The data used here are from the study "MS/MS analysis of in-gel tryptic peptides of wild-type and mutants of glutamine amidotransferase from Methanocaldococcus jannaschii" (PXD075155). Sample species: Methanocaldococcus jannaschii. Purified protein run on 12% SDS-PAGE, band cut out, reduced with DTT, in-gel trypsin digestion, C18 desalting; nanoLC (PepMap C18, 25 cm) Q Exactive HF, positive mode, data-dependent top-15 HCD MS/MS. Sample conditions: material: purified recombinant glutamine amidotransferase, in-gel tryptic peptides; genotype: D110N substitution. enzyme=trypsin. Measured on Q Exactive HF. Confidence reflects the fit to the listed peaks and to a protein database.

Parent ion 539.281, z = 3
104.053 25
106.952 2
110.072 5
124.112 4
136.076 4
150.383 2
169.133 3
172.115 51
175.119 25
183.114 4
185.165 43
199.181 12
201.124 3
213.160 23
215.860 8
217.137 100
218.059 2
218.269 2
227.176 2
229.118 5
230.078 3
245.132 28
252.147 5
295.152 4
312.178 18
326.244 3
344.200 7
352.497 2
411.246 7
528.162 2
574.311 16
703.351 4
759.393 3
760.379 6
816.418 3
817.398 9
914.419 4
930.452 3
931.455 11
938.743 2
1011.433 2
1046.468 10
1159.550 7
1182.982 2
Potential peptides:
  MIVILDNGGQ(+0.98)YVHR, probability 95%
Modifications: deamidation on Q10
Calculated mass: 1614.8188 Da
Matched intensity: 76%
Peak labels: 175.119 (y1), 312.178 (y2), 411.246 (y3), 574.311 (y4), 703.351 (y5), 760.379 (y6), 817.398 (y7), 1046.468 (y9), 1159.550 (y10), 245.132 (b2), 344.200 (b3), 295.152 (y2-17), 914.419 (y8-17), 217.137 (a2), 185.165 (int IV-28), 199.181 (int IL-28), 201.124 (int LD-28), 213.160 (int IV), 227.176 (int IL), 229.118 (int LD), 230.078 (int DN), 326.244 (int IVI), 104.053 (imm(M)), 110.072 (imm(H)), 136.076 (imm(Y))